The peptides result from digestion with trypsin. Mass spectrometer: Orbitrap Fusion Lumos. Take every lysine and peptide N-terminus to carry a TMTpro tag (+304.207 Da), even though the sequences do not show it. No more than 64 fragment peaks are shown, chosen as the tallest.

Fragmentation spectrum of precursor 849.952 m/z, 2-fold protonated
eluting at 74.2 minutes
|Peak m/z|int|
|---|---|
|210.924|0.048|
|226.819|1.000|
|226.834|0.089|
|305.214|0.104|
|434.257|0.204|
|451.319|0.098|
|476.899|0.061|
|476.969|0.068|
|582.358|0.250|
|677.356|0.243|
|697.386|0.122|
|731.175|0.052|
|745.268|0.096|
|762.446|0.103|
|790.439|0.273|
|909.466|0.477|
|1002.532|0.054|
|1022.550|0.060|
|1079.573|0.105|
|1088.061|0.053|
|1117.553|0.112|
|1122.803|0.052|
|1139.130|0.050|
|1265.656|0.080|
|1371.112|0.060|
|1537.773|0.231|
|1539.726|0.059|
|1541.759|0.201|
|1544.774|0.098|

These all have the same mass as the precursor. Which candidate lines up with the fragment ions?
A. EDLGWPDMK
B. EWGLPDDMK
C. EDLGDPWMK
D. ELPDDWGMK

Choose B, EWGLPDDMK.

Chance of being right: 99%
What each peak is: whole tag 305.214, b1 434.257, y1 451.319, y2 582.358, b3 677.356, y3 697.386, a4 762.446, b4 790.439, y5 909.466, y6 1022.550, y7 1079.573, b7 1117.553, y8 1265.656